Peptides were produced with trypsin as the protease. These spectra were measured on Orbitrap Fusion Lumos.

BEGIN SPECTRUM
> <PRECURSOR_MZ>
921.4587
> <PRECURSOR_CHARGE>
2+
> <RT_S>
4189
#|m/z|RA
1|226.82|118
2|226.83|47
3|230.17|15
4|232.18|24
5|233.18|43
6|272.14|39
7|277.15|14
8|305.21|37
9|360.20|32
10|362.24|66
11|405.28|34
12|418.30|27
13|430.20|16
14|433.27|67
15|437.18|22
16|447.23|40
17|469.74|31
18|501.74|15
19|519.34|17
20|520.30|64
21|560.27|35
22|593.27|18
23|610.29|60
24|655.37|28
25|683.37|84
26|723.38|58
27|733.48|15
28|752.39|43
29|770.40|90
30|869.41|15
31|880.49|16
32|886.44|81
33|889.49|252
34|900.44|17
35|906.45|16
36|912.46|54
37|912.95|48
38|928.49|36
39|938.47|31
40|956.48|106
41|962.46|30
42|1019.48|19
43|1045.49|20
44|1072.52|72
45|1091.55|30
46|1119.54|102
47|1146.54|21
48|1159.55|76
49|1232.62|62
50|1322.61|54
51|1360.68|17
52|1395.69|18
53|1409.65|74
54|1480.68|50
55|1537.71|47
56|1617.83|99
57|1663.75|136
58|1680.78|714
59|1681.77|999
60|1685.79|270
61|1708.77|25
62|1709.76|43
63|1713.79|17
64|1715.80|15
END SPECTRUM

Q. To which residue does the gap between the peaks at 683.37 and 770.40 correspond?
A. Measured gap 87.03 versus residue mass 87.03: a match to serine (S).

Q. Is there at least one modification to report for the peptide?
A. Yes, it has a TMTpro tag on the N-terminus.

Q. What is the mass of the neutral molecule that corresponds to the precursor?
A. With 1.00728 as the proton mass, (m/z − 1.00728) × 2 = 1840.903 Da.

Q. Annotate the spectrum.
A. b6 (956.48), b7 (1119.54), b5 (770.40), b4 (683.37), y7 (886.44), y9 (1159.55), y11 (1409.65), y8 (1072.52), b2 (433.27), b1 (362.24), b3 (520.30), b8 (1232.62), y5 (610.29), y6 (723.38), prec-18^2 (912.46), y10 (1322.61), y12 (1480.68), prec-17^2 (912.95), b5-18 (752.39), y4 (447.23), y2-17 (272.14), cleaved tag (305.21), a6 (928.49), a2 (405.28), y3 (360.20), b6-18 (938.47), a7 (1091.55), a4 (655.37), internal-YSW (437.18), b9 (1395.69), y5-17 (593.27), y4-17 (430.20), y7-17 (869.41)

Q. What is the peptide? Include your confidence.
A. [TMTpro]-GASYSWYLYSANR (confident)

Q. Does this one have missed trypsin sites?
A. None present.

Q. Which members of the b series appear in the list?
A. b1, b2, b3, b4, b5, b6, b7, b8 and b9.

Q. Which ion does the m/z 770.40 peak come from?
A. The peak at m/z 770.40 is the ion b5, which here means the first 5 residues (GASYS), charge 1+.